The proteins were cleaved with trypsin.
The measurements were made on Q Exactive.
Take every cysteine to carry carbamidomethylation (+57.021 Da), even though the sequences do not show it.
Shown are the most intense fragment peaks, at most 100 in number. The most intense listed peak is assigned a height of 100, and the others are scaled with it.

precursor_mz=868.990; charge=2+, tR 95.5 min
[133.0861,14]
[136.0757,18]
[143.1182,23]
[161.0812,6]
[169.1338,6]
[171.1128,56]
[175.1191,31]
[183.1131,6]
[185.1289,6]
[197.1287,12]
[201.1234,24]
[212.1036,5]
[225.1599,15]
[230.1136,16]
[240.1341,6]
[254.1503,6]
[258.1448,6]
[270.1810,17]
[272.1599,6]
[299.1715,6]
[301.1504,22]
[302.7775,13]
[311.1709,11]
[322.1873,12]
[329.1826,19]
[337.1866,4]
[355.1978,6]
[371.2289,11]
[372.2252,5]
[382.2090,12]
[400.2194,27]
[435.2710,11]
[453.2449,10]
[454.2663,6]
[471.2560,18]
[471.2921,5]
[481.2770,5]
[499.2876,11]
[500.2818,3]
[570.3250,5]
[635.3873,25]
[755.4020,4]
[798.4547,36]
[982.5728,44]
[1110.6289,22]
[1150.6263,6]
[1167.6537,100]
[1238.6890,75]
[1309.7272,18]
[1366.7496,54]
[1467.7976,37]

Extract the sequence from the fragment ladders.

A neutral mass of 1735.965 Da follows from the precursor at m/z 868.990 with charge 2+.

In the y series, reading runs from the C-terminus and begins at water plus a proton (19.018):
y1 175.1191: +156.1013 = R
y2 322.1873: +147.0682 = F
y3 435.2710: +113.0837 = L/I
y5 635.3873: +200.1163 = a gap that could be L/I + S, or T + V
y6 798.4547: +163.0674 = Y
y8 982.5728: +184.1181 = a gap that could be A + L/I
y9 1110.6289: +128.0561 = Q
y10 1167.6537: +57.0248 = G
y11 1238.6890: +71.0353 = A
y12 1309.7272: +71.0382 = A
y13 1366.7496: +57.0224 = G
y14 1467.7976: +101.0480 = T
What remains between the final y ion and the whole peptide (MH+)? 269.18 = a gap that could be L/I + R

b-ion ladder, read starting at the N-terminus, from a single proton (1.007):
b2 171.1128: +170.1055 = a gap that could be A + V, or G + L/I
b3 270.1810: +99.0682 = V
b4 371.2289: +101.0479 = T
b? 499.2876: +128.0587 = a gap that could be Q, or A + G
b? 570.3250: +71.0374 = A
b? 755.4020: +185.0770 = a gap that could be A + N, or G + Q

From these steps alone: [170.1055 Da]VTGAAGQ[184.1181 Da]Y[200.1163 Da]LFR. L is written for L/I.

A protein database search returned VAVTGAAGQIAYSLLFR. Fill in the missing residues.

170.1055 Da is VA, whose residues add up to 170.106.
184.1181 Da is IA, whose residues add up to 184.121.
200.1163 Da is SL, whose residues add up to 200.116.
The peptide's calculated mass is 1735.962 Da.

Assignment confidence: near certain, 99%
Peaks accounted for: y1 175.1191; y2 322.1873; y3 435.2710; y5 635.3873; y6 798.4547; y8 982.5728; y9 1110.6289; y10 1167.6537; y11 1238.6890; y12 1309.7272; y13 1366.7496; y14 1467.7976; b2 171.1128; b3 270.1810; b4 371.2289; b6 499.2876; b7 570.3250; b9 755.4020; y10-NH3 1150.6263; b6-H2O 481.2770; a2 143.1182; a6 471.2921; int VT-H2O 183.1131; int IA 185.1289; int VT 201.1234; int TGA-H2O 212.1036; int TGA 230.1136; int VTG-H2O 240.1341; int AVT-H2O 254.1503; int VTG 258.1448; int AVT 272.1599; int GQI 299.1715; int TGAA 301.1504; int AVTG 329.1826; imm(Y) 136.0757